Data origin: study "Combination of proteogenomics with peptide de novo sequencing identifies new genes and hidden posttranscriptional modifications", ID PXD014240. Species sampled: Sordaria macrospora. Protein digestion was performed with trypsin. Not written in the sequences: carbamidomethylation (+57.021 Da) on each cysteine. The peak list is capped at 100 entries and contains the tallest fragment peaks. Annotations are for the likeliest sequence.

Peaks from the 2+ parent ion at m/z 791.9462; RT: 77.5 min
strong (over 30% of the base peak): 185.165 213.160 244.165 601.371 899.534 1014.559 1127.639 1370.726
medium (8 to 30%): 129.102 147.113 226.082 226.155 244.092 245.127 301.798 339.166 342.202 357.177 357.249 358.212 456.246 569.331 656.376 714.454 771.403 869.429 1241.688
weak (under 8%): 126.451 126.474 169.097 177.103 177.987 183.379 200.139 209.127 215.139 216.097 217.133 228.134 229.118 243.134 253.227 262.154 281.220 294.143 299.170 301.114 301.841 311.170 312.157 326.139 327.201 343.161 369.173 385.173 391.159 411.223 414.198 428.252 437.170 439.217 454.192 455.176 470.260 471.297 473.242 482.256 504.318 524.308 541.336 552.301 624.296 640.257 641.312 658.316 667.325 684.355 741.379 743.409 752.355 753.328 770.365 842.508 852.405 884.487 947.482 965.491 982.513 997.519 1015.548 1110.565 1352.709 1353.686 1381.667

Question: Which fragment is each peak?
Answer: 147.113 (y1 +K), 244.165 (y2 +P), 357.249 (y3 +L), 504.318 (y4 +F), 601.371 (y5 +P), 714.454 (y6 +L), 842.508 (y7 +Q), 899.534 (y8 +G), 1014.559 (y9 +D), 1127.639 (y10 +L), 1241.688 (y11 +N), 1370.726 (y12 +E), 213.160 (b2 +VI), 342.202 (b3 +E), 456.246 (b4 +N), 569.331 (b5 +L), 684.355 (b6 +D), 741.379 (b7 +G), 869.429 (b8 +Q), 982.513 (b9 +L), 129.102 (y1-H2O), 226.155 (y2-H2O), 1352.709 (y12-H2O), 439.217 (b4-NH3), 552.301 (b5-NH3), 667.325 (b6-NH3), 852.405 (b8-NH3), 965.491 (b9-NH3), 185.165 (a2), 428.252 (a4), 541.336 (a5), 200.139 (int(NL-CO)), 215.139 (int(IE-CO)), 216.097 (int(EN-CO)), 217.133 (int(PF-CO)), 226.082 (int(EN-H2O)), 228.134 (int(NL)), 229.118 (int(LD)), 243.134 (int(IE)), 244.092 (int(EN)), 245.127 (int(PF)), 299.170 (int(GQL)), 301.114 (int(DGQ)), 339.166 (int(IEN-H2O)), 343.161 (int(NLD)), 357.177 (int(IEN)), 358.212 (int(LPF)), 414.198 (int(LDGQ)), 470.260 (int(IENL)), 471.297 (int(LPFL))

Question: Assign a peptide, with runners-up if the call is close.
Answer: VIENLDGQLPFLPK
Probability: 0.99
Runners-up: none

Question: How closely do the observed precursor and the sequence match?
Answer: Taking 791.9456 as the calculated m/z, the error equals +0.8 ppm.